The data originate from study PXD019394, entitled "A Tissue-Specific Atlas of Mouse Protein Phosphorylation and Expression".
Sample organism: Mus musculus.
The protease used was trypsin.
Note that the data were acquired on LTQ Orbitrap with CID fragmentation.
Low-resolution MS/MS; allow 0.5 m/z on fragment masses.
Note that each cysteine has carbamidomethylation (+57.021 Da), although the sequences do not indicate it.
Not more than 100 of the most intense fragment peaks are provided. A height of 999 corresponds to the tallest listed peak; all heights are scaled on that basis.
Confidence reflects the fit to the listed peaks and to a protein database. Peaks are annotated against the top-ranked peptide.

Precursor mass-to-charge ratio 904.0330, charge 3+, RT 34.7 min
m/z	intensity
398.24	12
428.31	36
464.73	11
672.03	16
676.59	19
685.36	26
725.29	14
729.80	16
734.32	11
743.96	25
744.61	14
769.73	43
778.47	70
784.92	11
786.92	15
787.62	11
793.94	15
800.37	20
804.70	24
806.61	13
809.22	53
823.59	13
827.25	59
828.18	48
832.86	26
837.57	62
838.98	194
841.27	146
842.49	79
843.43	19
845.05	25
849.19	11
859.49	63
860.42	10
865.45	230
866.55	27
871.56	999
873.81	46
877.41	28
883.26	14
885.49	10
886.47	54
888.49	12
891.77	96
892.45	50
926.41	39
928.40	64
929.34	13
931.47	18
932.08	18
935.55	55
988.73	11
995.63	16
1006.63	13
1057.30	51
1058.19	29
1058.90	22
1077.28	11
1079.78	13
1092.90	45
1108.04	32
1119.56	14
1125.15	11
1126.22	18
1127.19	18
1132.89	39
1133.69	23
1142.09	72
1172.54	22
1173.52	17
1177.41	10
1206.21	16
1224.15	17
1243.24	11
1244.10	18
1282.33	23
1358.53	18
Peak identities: 428.31: y4 | 841.27: y9 | 928.40: y10 | 1057.30: y11 | 1172.54: y12 | 743.96: y15++ | 809.22: y16++ | 873.81: y17++ | 1108.04: y21++ | 769.73: b13++ | 827.25: b14++ | 891.77: b15++ | 1282.33: b24++ | 1058.90: y21-H3PO4++ | 685.36: b12-H3PO4++ | 778.47: b14-H3PO4++ | 886.47: b16-H3PO4++ | 1092.90: b21-H3PO4++ | 1132.89: b21-H2O++ | 871.56: parent-H3PO4+++ | 929.34: y10 iso1 | 1058.19: y11 iso1 | 1173.52: y12 iso1
Assignment: LS(ph)KSGS(ph)EDEMKDADESPGSGDAPLK
Chance of being right: 0.60
Not ruled out: LSKS(ph)GS(ph)EDEMKDADESPGSGDAPLK 0.30
Source protein: Calmegin (Clgn, P52194)
Organism: Mus musculus
Measured neutral mass: 2709.077 Da